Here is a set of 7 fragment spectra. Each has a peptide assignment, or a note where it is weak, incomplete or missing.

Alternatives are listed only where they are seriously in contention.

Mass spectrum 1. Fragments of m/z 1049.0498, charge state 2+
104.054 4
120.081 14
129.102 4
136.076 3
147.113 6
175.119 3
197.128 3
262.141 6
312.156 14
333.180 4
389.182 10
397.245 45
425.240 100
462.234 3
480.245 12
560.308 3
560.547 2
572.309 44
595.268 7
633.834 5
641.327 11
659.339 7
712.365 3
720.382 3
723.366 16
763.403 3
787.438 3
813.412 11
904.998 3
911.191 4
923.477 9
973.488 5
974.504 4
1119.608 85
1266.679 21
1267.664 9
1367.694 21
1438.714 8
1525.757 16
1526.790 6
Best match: (-17.03)-QSLLFSATFPVTVKDFADK [99%]
Theoretical neutral mass: 2096.0830 Da | Matched intensity: 81% | Backbone bonds with an ion: 13 of 18 | Order not shown by the fragments: Q1-L3, A7-T8, P10-V11, T12-V13
Fragment matches: y1 147.113 | y2 262.141 | y3 333.180 | y4 480.245 | y5 595.268 | y6 723.366 | y8 923.477 | y10 1119.608 | y10++ 560.308 | y11 1266.679 | y11++ 633.834 | y14++ 763.403 | b3 312.156 | b4 425.240 | b5 572.309 | b6 659.339 | y1-H2O 129.102 | y4-H2O 462.234 | b6-H2O 641.327 | b7-H2O 712.365 | b8-H2O 813.412 | a4 397.245 | internal-PV 197.128 | immonium F 120.081

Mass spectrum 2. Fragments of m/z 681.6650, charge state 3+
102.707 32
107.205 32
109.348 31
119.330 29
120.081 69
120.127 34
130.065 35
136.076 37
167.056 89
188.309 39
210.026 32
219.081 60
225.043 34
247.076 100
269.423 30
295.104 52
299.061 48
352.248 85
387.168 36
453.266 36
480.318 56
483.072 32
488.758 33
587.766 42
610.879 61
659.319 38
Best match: DMAIAEELLAAQQSYFSR [60%]
Fragment matches: y5 659.319 | b2 247.076 | a2 219.081 | immonium F 120.081 | immonium Y 136.076

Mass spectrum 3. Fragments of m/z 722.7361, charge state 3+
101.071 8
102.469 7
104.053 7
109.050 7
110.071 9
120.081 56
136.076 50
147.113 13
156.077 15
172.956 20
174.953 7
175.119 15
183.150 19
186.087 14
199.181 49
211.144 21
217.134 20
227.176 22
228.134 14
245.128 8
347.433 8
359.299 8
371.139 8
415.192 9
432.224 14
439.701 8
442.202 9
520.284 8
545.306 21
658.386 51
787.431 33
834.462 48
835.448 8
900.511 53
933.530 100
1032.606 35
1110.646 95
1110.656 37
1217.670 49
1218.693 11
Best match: VQQNAAISPFPLLELLQER [90%]
Theoretical neutral mass: 2165.1845 Da | Matched intensity: 32% | Backbone bonds with an ion: 8 of 18 | Order not shown by the fragments: V1-Q2, Q3-F10, P11-L12, Q17-E18
Fragment matches: y1 175.119 | y3 432.224 | y4 545.306 | y5 658.386 | y6 787.431 | y7 900.511 | y9 1110.656 | b2 228.134 | y3-NH3 415.192 | internal-QQNA 442.202 | immonium Q 101.071 | immonium F 120.081

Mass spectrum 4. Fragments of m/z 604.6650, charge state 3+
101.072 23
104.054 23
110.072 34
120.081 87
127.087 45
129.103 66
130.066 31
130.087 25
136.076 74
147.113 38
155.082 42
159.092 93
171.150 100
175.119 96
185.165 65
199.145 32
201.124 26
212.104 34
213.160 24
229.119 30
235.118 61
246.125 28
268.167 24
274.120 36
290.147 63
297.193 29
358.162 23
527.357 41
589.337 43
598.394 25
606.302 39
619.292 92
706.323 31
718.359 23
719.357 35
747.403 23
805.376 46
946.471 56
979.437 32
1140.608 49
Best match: GPGLPHLPSWDQPAVIK [90%]
Theoretical neutral mass: 1810.9730 Da | Matched intensity: 30% | Backbone bonds with an ion: 5 of 16 | Order not shown by the fragments: G1-P2, L4-L7, P8-Q12, P13-I16
Fragment matches: y1 147.113 | y5 527.357 | y10 1140.608 | b2 155.082 | b3 212.104 | y1-H2O 129.103 | y1-NH3 130.087 | b14-H2O++ 718.359 | a2 127.087 | internal-PGL 268.167 | immonium Q 101.072 | immonium H 110.072 | immonium W 159.092

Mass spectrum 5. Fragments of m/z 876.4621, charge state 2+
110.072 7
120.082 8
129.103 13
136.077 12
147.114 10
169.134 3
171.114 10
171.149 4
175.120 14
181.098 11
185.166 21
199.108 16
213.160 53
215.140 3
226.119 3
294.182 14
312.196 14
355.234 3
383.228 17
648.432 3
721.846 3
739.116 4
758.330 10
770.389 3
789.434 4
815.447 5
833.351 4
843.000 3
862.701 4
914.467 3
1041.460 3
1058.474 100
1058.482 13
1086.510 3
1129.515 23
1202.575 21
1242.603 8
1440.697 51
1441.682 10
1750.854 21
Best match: LVVPTLAPQNQEDAEK [90%]
Theoretical neutral mass: 1750.9101 Da | Matched intensity: 65% | Backbone bonds with an ion: 6 of 15 | Order not shown by the fragments: L1-V2, P4-T5, P8-E15
Fragment matches: y1 147.114 | y9 1058.474 | y10 1129.515 | y11 1242.603 | y13 1440.697 | y14++ 770.389 | b2 213.160 | y1-H2O 129.103 | y9-NH3 1041.460 | a2 185.166 | internal-PT-CO 171.114 | internal-PT-H2O 181.098 | internal-PT 199.108 | internal-TL 215.140 | internal-PQ 226.119 | internal-PTLA 383.228

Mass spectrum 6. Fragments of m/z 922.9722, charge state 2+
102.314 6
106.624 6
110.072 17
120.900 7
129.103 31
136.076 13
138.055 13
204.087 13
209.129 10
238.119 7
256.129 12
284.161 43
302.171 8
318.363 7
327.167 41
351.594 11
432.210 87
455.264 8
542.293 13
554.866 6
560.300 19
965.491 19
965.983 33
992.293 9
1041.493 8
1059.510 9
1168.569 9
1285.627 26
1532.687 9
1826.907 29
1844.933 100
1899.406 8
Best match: VRILNC(+57.02)QTHYKTPTN [60%]
Fragment matches: y4 432.210 | y5 560.300 | b10 1285.627 | y5-H2O 542.293 | prec 1844.933 | immonium H 110.072 | immonium Y 136.076

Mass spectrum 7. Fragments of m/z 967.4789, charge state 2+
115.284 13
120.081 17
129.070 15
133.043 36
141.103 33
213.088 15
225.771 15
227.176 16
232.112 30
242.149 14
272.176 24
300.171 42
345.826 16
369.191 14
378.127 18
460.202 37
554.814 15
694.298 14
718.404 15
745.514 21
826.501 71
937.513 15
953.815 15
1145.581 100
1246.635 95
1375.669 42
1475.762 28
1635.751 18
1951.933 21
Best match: LWC(+57.02)VETGEELANIMLR [90%]
Theoretical neutral mass: 1932.9438 Da | Matched intensity: 46% | Backbone bonds with an ion: 5 of 15 | Order not shown by the fragments: L1-W2, G7-R16
Fragment matches: y10 1145.581 | y11 1246.635 | y12 1375.669 | b2 300.171 | b3 460.202 | a2 272.176 | immonium C(cam) 133.043

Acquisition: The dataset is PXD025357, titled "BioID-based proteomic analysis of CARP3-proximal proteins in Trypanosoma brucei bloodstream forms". Organism of origin: Trypanosoma brucei. The study asks which proteins lie close to the flagellar tip protein CARP3, which is needed for social motility and tsetse fly salivary gland colonization in Trypanosoma brucei. Cleaved with trypsin. Spectra were acquired on Q Exactive. Where isotope peaks gave a fragment's charge, it was converted to its singly charged m/z.